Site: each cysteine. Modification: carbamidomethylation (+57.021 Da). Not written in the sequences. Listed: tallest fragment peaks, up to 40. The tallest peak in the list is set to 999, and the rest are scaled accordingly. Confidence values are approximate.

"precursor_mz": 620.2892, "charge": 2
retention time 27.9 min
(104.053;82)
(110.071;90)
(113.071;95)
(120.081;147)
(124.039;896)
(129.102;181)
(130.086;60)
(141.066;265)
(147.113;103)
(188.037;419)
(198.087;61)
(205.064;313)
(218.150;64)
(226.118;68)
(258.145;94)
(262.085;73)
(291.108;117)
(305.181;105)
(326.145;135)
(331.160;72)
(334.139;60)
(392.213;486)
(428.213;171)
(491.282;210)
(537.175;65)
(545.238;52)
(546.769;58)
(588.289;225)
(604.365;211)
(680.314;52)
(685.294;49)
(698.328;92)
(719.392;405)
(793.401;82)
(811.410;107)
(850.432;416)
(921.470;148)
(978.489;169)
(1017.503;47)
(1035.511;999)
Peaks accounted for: {"Imm-M": 104.053, "y1-H2O": 129.102, "y1-NH3": 130.086, "b2-CH4SO": 141.066, "y1": 147.113, "b3-CH4SO": 198.087, "b2": 205.064, "y2": 218.150, "b3": 262.085, "y3": 305.181, "b5-CH4SO": 326.145, "y4": 392.213, "y5": 491.282, "precursor-CH4SO++": 588.289, "y6": 604.365, "b8-CH4SO": 685.294, "y7": 719.392, "y8": 850.432, "y9": 921.470, "y10": 978.489, "y11-H2O": 1017.503, "y11": 1035.511}
ID: GM(+15.99)GGAMDLVSSAK
Probability: 0.99
Molecular formula: C49H86N14O19S2 | Mass error: +0.3 ppm | Share of listed intensity explained: 64% | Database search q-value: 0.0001 | Protein match: Succinyl-CoA:3-ketoacid coenzyme A transferase 1, mitochondrial (OXCT1, P55809) | Position in protein: 422-434

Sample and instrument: Sample species: Homo sapiens. Protein digestion was performed with trypsin. Spectra were acquired by HCD fragmentation; the instrument was Q Exactive.